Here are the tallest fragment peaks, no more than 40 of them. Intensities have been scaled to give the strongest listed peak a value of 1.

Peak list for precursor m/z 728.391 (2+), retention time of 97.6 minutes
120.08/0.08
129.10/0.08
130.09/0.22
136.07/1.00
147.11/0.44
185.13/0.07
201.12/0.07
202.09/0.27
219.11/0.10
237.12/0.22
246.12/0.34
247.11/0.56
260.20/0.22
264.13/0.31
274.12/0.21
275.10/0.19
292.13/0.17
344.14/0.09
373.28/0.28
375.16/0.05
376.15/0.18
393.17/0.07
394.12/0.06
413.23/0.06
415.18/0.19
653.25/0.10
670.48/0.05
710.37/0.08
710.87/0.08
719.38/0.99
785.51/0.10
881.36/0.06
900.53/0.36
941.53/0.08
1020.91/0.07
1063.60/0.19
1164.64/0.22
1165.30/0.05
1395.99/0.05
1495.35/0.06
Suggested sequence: QYTYDDLAILIK [near certain]
Calculated monoisotopic mass: 1454.7657 Da; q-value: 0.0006; Neutral mass: 1454.767 Da; Order not shown by the fragments: Q1-Y2, L7-I9
Assignments:
m/z 147.11: y1 +K
m/z 260.20: y2 +I
m/z 373.28: y3 +L
m/z 670.48: y6 +LAI
m/z 785.51: y7 +D
m/z 900.53: y8 +D
m/z 1063.60: y9 +Y
m/z 1164.64: y10 +T
m/z 292.13: b2 +QY
m/z 393.17: b3 +T
m/z 129.10: y1-H2O
m/z 130.09: y1-NH3
m/z 274.12: b2-H2O
m/z 275.10: b2-NH3
m/z 375.16: b3-H2O
m/z 376.15: b3-NH3
m/z 653.25: b5-H2O
m/z 881.36: b7-H2O
m/z 264.13: a2
m/z 719.38: parent-H2O(2+)
m/z 185.13: LA internal
m/z 344.14: DDL internal
m/z 394.12: YDD internal
m/z 413.23: DLAI internal
m/z 415.18: DDLA internal
m/z 136.07: immonium Y

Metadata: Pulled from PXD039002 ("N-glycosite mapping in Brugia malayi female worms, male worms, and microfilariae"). Sample organism: Brugia malayi. Conditions of this sample: material: whole worms; time: adult female; treatment: PNGase F deglycosylation in 18O water; extract: total tryptic peptides (no enrichment). Enzymatic digestion was performed using trypsin. Which instrument and fragmentation? Q Exactive and HCD.